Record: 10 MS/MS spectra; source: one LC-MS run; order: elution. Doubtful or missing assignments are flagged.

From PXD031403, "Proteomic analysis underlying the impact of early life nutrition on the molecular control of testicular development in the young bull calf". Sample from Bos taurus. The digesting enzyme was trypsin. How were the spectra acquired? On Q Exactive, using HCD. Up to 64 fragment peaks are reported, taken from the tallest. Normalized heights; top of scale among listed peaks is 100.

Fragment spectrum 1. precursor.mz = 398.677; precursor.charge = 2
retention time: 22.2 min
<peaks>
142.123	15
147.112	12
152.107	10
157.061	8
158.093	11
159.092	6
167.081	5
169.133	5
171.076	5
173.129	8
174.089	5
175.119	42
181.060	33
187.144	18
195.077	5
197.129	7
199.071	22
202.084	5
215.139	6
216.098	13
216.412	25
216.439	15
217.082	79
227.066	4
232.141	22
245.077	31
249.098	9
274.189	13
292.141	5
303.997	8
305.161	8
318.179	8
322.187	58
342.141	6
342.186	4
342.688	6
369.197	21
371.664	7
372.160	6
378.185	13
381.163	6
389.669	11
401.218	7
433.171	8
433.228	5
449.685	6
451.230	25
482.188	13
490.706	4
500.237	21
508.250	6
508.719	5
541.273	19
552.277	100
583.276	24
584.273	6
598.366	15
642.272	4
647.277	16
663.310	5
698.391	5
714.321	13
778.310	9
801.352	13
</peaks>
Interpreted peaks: nothing assigned
Likeliest peptide: no reliable match

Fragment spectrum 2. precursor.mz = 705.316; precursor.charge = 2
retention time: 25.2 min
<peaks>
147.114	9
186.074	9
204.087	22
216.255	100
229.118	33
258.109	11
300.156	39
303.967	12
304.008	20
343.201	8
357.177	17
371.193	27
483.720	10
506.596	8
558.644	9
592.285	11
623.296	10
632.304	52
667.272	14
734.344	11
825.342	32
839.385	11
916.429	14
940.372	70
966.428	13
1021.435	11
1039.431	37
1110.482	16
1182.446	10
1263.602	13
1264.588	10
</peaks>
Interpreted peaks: y1 +K 147.114; y6 667.272; y8 +GT 825.342; y9 +D 940.372; y10 +V 1039.431; y11 +A 1110.482; b2 +LD 229.118; b3 +A 300.156; b4 +A 371.193; y10-H2O 1021.435; a4 343.201; DAA internal 258.109; DAAV internal 357.177
Likeliest peptide: LDAAVDGTSC(+57.02)GESK (prob. 99%)
Theoretical neutral mass: 1408.6140 Da; Stretches of unproven order: L1-D2, G7-T8, S9-S13

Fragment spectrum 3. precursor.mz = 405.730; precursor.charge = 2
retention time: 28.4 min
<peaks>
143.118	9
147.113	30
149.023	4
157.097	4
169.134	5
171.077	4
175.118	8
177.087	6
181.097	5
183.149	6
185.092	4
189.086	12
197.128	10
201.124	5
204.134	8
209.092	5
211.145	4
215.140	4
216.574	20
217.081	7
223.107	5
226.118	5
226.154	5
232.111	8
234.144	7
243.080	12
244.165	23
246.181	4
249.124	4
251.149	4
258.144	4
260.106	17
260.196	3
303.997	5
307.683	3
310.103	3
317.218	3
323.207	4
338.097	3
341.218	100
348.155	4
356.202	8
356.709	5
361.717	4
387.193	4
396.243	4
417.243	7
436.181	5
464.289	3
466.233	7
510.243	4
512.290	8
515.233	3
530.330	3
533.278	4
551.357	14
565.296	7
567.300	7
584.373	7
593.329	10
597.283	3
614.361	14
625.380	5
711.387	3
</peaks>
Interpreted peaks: y1 +K 147.113; y2 +P 244.165; y3 +P 341.218; y5 +PI 551.357; y6 +C(+57.02) 711.387; y6++ 356.202; b2 +VC(+57.02) 260.106; b5 +PIP 567.300; y2-H2O 226.154; y3-H2O 323.207; a2 232.111
Likeliest peptide: VC(+57.02)PIPPK (prob. 75%); alternatively another sequence or form (prob. 25%)

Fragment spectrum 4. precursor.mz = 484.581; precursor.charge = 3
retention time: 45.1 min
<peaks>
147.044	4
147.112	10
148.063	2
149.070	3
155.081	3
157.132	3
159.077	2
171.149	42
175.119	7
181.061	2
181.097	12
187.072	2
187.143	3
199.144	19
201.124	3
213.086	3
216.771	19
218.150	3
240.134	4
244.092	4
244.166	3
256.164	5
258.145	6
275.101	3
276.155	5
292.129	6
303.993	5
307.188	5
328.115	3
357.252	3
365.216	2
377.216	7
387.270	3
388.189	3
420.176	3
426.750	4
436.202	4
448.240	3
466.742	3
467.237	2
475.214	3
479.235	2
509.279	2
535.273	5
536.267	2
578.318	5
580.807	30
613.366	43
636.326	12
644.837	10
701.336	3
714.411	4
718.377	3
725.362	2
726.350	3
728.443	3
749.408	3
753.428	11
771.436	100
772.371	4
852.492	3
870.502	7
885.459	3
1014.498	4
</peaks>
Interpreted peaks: nothing assigned
Likeliest peptide: none found
A peptide near this m/z would explain some peaks: VVGTPEVLR (2+), giving y1 175.119; b2 199.144; b3 256.164; y3 387.270; y5 613.366; y6 714.411; y7 771.436; y8 870.502

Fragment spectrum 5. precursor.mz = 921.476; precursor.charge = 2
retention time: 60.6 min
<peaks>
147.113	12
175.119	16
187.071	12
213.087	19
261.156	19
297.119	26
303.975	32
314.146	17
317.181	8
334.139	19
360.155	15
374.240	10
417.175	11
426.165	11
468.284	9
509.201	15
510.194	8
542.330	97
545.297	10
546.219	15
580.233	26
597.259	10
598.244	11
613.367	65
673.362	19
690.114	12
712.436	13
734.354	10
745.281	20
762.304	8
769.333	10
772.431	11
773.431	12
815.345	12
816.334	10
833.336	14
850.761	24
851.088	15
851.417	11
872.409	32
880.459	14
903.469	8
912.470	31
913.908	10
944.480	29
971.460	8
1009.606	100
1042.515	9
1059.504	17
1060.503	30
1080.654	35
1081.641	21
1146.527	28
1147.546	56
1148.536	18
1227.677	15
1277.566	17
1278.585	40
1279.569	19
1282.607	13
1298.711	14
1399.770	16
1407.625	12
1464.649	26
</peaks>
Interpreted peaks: nothing assigned
Likeliest peptide: unknown

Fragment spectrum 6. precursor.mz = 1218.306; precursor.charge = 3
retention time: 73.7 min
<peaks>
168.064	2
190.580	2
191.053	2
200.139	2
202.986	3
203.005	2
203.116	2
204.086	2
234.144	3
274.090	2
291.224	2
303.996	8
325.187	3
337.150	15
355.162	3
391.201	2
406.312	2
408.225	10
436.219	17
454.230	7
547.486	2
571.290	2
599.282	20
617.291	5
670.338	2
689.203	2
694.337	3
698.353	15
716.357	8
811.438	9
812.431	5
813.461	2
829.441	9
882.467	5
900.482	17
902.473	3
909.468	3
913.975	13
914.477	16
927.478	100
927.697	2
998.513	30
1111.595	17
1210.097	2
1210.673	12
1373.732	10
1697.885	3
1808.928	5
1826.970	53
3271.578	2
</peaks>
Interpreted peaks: nothing assigned
Likeliest peptide: unidentified

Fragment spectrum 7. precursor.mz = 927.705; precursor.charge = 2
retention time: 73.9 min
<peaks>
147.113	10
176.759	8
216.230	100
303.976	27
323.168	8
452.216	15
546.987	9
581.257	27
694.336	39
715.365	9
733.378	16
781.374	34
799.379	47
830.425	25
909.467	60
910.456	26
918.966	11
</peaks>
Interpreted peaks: nothing assigned
Likeliest peptide: unidentified

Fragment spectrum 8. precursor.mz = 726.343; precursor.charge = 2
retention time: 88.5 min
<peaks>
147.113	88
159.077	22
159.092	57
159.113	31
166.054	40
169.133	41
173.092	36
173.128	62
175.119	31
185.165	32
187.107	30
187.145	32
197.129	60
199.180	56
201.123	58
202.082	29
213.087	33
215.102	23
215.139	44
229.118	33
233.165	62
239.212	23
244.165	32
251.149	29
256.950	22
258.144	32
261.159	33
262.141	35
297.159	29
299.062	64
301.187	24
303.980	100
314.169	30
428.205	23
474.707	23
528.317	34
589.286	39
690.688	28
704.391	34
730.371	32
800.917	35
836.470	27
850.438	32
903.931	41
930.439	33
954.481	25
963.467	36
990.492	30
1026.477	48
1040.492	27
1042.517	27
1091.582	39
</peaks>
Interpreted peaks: nothing assigned
Likeliest peptide: not identified

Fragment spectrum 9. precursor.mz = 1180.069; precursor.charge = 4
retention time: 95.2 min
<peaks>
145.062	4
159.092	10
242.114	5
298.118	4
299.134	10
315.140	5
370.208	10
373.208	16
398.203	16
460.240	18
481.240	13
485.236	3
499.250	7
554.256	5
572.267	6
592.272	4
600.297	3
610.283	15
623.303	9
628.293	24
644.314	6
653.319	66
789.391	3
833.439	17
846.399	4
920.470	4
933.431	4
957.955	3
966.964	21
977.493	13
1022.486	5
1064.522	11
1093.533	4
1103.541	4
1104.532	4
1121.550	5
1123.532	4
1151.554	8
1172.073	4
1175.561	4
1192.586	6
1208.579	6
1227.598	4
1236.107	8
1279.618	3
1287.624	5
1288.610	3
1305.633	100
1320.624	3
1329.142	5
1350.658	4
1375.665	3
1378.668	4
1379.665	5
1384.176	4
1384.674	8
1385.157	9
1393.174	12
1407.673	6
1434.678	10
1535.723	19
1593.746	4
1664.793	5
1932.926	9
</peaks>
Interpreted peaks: nothing assigned
Likeliest peptide: no peptide assigned

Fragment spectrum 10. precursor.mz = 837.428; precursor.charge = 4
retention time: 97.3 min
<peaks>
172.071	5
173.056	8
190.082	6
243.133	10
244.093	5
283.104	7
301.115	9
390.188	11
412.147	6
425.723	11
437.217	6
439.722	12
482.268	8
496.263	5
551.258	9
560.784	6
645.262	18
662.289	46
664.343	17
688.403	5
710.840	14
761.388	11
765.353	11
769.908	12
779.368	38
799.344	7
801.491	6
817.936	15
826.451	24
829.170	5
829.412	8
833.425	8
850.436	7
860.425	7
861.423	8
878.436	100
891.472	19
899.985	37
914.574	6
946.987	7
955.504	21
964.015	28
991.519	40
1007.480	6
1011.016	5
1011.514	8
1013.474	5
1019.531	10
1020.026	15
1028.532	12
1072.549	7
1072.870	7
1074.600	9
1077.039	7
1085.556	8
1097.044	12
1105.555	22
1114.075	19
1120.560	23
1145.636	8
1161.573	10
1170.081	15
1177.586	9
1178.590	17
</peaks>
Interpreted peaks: nothing assigned
Likeliest peptide: no reliable match